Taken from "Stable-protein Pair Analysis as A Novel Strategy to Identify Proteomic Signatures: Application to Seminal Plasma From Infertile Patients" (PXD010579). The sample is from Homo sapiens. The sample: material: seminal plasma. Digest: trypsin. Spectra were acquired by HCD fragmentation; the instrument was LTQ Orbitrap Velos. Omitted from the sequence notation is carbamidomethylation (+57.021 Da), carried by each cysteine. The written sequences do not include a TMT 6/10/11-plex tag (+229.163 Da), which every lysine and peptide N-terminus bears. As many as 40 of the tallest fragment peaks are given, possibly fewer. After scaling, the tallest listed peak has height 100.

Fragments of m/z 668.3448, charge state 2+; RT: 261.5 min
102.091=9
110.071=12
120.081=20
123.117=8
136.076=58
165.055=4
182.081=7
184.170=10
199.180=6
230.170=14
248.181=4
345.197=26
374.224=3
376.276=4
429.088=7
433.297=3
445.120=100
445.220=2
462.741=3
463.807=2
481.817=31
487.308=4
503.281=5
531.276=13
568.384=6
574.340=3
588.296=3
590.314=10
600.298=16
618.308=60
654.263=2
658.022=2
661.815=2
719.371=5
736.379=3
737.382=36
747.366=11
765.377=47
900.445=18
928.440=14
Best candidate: DWSFYLLY
Estimated confidence: very high, 99%
Mods: only the fixed ones
Error: +0.1 ppm
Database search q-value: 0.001
Taxon: Homo sapiens
Precursor neutral mass: 1334.675 Da
Order taken from the database: none
Labelled peaks: 618.31 -> b3+, 136.08 -> immonium Y, 765.38 -> b4+, 737.38 -> a4+, 345.20 -> b1+, 120.08 -> immonium F, 900.45 -> a5+, 600.30 -> b3-H2O+, 230.17 -> cleaved tag, 928.44 -> b5+, 531.28 -> b2+, 747.37 -> b4-H2O+, 590.31 -> a3+, 182.08 -> y1+, 503.28 -> a2+